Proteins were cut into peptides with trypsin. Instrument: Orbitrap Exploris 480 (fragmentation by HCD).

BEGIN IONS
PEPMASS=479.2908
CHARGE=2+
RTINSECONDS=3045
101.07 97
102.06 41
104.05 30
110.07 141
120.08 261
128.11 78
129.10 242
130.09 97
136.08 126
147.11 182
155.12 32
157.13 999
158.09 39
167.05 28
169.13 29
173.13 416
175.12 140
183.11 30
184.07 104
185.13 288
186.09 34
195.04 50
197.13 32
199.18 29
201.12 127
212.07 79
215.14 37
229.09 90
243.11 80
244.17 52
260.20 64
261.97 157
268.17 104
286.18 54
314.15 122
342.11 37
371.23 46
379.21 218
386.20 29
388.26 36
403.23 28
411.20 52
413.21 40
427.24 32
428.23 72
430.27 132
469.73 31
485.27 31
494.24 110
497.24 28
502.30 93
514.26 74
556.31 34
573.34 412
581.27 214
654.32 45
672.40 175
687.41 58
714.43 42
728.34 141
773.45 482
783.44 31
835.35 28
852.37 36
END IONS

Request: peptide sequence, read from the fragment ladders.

The neutral mass of the precursor (m/z 479.2908, 2+) is 956.567 Da.

y fragments, read from the C-terminus, starting with one water and one proton (19.018):
y1 147.11: +128.09 = K
y2 260.20: +113.09 = L/I
y3 388.26: +128.06 = Q
y4 502.30: +114.04 = N
y5 573.34: +71.04 = A
y6 672.40: +99.06 = V
y7 773.45: +101.05 = T
The gap from the last y ion to the whole peptide (MH+) is 184.12, which corresponds to perhaps A + L/I (order unknown)

Here is the b series, read from the N-terminus and starting from a proton (1.007):
b2 185.13: +184.12 = perhaps A + L/I (order unknown)
b3 286.18: +101.05 = T

Partial sequence: [184.12]TVANQLK. L = Leu or Ile.

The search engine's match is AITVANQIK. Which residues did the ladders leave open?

Gap 184.12 -> AI (184.121)
Calculated mass 956.565 Da; observed 956.567 Da.

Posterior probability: 0.99
Peak annotations: 101.07 = Imm-Q | 129.10 = y(1)-H2O | 130.09 = y(1)-NH3 | 147.11 = y(1) | 157.13 = a(2) | 158.09 = internal AN-CO | 173.13 = internal TV-CO | 183.11 = internal TV-H2O | 185.13 = b(2) | 186.09 = internal AN | 197.13 = internal IT-H2O | 201.12 = internal TV | 215.14 = internal IT | 243.11 = internal NQ | 260.20 = y(2) | 268.17 = b(3)-H2O | 286.18 = b(3) | 314.15 = internal ANQ | 371.23 = y(3)-NH3 | 386.20 = internal TVAN | 388.26 = y(3) | 413.21 = internal VANQ | 485.27 = y(4)-NH3 | 502.30 = y(4) | 556.31 = y(5)-NH3 | 573.34 = y(5) | 672.40 = y(6) | 773.45 = y(7)